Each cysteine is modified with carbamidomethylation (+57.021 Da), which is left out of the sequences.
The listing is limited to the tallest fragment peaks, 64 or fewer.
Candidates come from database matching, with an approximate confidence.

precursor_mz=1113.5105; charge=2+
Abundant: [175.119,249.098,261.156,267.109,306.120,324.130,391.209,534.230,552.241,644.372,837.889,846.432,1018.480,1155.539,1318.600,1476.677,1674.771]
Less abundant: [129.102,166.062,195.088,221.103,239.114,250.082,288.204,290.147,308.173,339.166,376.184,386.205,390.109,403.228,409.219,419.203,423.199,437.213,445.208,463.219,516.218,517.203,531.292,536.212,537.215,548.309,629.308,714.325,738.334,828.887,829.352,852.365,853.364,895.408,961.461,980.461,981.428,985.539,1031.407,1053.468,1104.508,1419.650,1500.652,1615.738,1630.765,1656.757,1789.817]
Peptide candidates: {"EHGIDPTGTYHGDSDLQLDR": 0.99}
PTMs: none
Formula: C93H140N28O36
Calculated monoisotopic mass: 2224.9985 Da
Mass error: +3.6 ppm
Share of listed intensity explained: 75%
Protein match: Tubulin beta chain (TUBB, P07437)
Observed mass: 2225.006 Da
Order not fixed by the main ion series: E1-H2, P6-T7, S14-D15
Peak labels: [(175.119, "y1"), (195.088, "int HG"), (239.114, "a2"), (249.098, "b2-H2O"), (267.109, "b2"), (290.147, "y2"), (306.120, "b3-H2O"), (308.173, "int HGI"), (324.130, "b3"), (386.205, "y3-NH3"), (403.228, "y3"), (409.219, "a4"), (419.203, "b4-H2O"), (423.199, "int HGID"), (437.213, "b4"), (531.292, "y4"), (534.230, "b5-H2O"), (552.241, "b5"), (644.372, "y5"), (828.887, "y15-H2O²⁺"), (837.889, "y15²⁺"), (846.432, "y7"), (895.408, "y16²⁺"), (961.461, "y8"), (980.461, "y18²⁺"), (1018.480, "y9"), (1053.468, "b10-H2O"), (1104.508, "p-H2O²⁺"), (1155.539, "y10"), (1318.600, "y11"), (1419.650, "y12"), (1476.677, "y13"), (1656.757, "y15-H2O"), (1674.771, "y15")]

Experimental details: The specimen is from Homo sapiens. Fragmentation: HCD.